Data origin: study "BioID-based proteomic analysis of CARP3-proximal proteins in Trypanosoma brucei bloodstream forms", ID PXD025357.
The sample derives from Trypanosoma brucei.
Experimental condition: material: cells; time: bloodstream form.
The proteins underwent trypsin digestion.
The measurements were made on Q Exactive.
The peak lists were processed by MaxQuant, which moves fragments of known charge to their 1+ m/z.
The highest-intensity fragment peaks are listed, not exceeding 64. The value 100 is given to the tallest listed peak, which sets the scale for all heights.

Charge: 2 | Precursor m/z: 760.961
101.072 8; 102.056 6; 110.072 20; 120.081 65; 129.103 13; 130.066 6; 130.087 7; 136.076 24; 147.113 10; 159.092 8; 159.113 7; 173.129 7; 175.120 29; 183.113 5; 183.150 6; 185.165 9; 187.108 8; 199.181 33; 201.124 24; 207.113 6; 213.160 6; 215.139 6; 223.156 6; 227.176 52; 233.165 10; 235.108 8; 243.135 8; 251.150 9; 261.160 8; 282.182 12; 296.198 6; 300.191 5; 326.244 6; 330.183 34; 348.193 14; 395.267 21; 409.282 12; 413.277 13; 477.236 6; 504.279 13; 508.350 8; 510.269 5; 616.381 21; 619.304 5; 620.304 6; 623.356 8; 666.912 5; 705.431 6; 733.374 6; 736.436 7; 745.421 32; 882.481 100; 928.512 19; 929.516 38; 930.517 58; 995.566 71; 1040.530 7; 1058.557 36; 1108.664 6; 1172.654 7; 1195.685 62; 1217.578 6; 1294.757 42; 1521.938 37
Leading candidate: LLVSILHEALSAVR
Estimated confidence: 99%
Monoisotopic mass: 1519.9086 Da
Share of listed intensity explained: 53%
Backbone bonds with an ion: 8 of 13
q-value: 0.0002
Protein match: ATP synthase, putative (Tb11.01.1190, Q383Y7)
Protein positions: 110-123
Taxon: Trypanosoma brucei
Stretches of unproven order: A9-V13
Fragment ions:
y8 882.481
y9 995.566
y11 1195.685
b2 227.176
y12 1294.757
a2 199.181
y7 745.421
y1 175.120
internal SI 201.124
y6 616.381
b4-18 395.267
H immonium 110.072
b4 413.277
internal LVS-18 282.182
internal LH 251.150
internal LV-28 185.165
b5-18 508.350
internal VS 187.108
internal VS-28 159.113
internal SI-28 173.129
internal LV 213.160
internal LH-28 223.156
b3 326.244
E immonium 102.056
internal LVS 300.191
internal SI-18 183.113